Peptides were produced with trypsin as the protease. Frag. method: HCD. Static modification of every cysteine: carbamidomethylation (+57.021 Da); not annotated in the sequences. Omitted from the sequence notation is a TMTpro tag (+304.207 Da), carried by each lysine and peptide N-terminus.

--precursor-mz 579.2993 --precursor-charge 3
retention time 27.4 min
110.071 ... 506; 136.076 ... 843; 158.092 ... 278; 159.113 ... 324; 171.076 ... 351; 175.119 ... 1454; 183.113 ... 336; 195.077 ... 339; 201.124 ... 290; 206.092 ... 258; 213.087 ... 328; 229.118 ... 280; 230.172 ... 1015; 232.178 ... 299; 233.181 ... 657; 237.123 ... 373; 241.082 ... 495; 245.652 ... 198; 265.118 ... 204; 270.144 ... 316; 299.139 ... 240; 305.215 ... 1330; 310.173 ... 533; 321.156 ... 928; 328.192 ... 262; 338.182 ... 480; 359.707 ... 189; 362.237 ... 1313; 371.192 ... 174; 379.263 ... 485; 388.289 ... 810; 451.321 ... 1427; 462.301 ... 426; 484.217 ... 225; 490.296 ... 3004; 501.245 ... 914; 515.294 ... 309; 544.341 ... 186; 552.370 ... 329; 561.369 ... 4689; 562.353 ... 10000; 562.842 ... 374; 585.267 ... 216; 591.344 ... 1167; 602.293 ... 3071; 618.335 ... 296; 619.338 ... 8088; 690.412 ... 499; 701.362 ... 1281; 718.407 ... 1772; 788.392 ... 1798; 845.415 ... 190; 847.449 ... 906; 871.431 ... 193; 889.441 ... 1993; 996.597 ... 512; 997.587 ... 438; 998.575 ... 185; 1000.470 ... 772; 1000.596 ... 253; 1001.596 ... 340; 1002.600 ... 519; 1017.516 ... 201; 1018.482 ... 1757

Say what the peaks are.
136.076 is Imm-Y, 158.092 is y1-NH3, 175.119 is y1, 183.113 is int VT-H2O, 201.124 is int VT, 229.118 is int EV, 237.123 is int TY-CO, 265.118 is int TY, 305.215 is intact tag, 321.156 is y2-NH3, 338.182 is y2, 362.237 is b1, 462.301 is a2, 484.217 is y3-NH3, 490.296 is b2, 501.245 is y3, 585.267 is y4-NH3, 591.344 is a3, 602.293 is y4, 619.338 is b3, 690.412 is a4, 701.362 is y5, 718.407 is b4, 788.392 is y6, 847.449 is b5, 871.431 is y7-H2O, 889.441 is y7, 1000.470 is y8-H2O, 1017.516 is b7-H2O, 1018.482 is y8

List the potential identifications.
GQEVETSVTYYR [confident, 99%]

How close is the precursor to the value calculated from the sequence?
Calc. m/z 579.2989, error +0.7 ppm.